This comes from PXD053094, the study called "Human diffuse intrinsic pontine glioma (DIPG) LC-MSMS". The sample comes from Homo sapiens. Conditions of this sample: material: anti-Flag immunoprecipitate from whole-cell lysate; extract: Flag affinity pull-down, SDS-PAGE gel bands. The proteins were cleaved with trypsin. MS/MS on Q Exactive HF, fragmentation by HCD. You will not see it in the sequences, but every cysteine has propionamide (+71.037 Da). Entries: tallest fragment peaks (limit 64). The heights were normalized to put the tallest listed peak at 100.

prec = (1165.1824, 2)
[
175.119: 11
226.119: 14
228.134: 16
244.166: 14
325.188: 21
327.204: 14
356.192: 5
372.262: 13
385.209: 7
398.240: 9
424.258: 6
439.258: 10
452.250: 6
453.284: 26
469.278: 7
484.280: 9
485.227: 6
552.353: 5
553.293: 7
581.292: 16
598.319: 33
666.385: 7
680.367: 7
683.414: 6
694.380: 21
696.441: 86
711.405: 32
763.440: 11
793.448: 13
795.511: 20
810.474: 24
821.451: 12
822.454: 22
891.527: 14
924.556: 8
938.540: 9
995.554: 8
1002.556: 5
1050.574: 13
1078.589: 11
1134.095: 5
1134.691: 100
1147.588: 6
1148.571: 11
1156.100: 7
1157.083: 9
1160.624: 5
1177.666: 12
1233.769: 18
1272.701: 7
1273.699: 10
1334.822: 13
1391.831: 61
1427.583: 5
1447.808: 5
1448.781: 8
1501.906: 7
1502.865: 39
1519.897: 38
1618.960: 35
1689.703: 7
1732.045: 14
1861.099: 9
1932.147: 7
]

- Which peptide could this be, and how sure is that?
  1) LNVAAELVQGTVPLEVPQVKPK - 99%

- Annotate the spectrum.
  y2 (244.17); y3 (372.26); y6 (696.44); y7 (795.51); y8 (924.56); y10 (1134.69); y11 (1233.77); y12 (1334.82); y13 (1391.83); y14 (1519.90); y15 (1618.96); y16 (1732.05); y17 (1861.10); b2 (228.13); b3 (327.20); b4 (398.24); b5 (469.28); b6 (598.32); b7 (711.41); b8 (810.47); b9 (938.54); b10 (995.55); y14-NH3 (1502.87); b5-NH3 (452.25); b6-NH3 (581.29); b7-NH3 (694.38); b8-NH3 (793.45); b11-H2O (1078.59); b12-H2O (1177.67); a7 (683.41); int. PQ (226.12); int. VPQ (325.19); int. NVAA (356.19); int. AAEL (385.21); int. VPQV (424.26); int. VPLE (439.26); int. PQVK (453.28)